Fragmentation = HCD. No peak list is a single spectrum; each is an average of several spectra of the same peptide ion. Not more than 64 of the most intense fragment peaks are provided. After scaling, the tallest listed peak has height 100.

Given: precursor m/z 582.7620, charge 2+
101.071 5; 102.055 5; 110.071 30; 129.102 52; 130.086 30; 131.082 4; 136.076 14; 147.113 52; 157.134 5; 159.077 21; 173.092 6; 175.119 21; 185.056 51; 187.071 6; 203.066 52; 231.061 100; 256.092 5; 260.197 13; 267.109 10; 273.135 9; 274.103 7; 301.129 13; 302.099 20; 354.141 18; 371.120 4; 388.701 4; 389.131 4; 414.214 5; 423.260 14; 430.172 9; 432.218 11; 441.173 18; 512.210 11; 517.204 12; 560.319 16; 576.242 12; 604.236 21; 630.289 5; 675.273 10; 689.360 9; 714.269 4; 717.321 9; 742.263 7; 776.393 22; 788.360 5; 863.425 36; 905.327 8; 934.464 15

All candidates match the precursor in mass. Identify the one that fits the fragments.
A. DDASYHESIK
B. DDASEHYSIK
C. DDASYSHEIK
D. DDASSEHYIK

Choice D (DDASSEHYIK). b and y ions matched in the spectrum: 11 for A, 11 for B, 11 for C and 15 for D.

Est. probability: 99%
Assigned peaks: 231.061: b2+ | 129.102: y1-H2O+ | 203.066: a2+ | 147.113: y1+ | 863.425: y7+ | 130.086: y1-NH3+ | 110.071: H immonium | 776.393: y6+ | 159.077: int(AS) | 302.099: b3+ | 354.141: int(SEH) | 441.173: int(SSEH) | 560.319: y4+ | 934.464: y8+ | 423.260: y3+ | 136.076: Y immonium | 301.129: int(HY) | 260.197: y2+ | 517.204: int(SEHY) | 432.218: y7++ | 267.109: int(EH) | 273.135: int(HY-CO) | 430.172: int(EHY) | 689.360: y5+ | 905.327: b8+ | 274.103: a3+ | 742.263: b7+ | 187.071: int(DA) | 414.214: int(HYI) | 102.055: E immonium | 131.082: int(AS-CO) | 714.269: a7+ | 371.120: b4-H2O+ | 388.701: y6++ | 389.131: b4+